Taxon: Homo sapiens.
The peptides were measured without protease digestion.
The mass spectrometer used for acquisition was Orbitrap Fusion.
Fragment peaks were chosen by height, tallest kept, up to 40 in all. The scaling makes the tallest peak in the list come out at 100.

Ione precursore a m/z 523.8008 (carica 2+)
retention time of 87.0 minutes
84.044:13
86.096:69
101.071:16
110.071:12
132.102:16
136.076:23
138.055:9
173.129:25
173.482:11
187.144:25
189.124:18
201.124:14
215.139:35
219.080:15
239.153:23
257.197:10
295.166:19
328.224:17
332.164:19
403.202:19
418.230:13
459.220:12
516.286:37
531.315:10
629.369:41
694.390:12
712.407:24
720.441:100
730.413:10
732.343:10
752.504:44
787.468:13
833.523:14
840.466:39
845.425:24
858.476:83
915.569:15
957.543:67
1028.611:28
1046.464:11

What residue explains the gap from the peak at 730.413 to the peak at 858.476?
For a gap of 128.063, the match is glutamine (Q), with residue mass 128.059.

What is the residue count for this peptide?
The peptide has 10 residues.

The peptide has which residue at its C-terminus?
A, that is, alanine.

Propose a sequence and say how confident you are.
AM(+15.99)LALLTQVA
Certainty: almost certain, 99%

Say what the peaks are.
ion	m/z
Imm-Q-NH3	84.044
Imm-L/I	86.096
Imm-Q	101.071
LT-CO internal	187.144
y2	189.124
LT internal	215.139
b2	219.080
LLT internal	328.224
b3	332.164
b4	403.202
y4	418.230
b5	516.286
y5	531.315
b6	629.369
b7-H2O	712.407
b7	730.413
b8-H2O	840.466
b8	858.476
b9	957.543

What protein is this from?
Beta-hexosaminidase subunit beta (HEXB, P07686), residues 25 to 34.

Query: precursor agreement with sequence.
+2.7 ppm, based on a calculated m/z of 523.7994.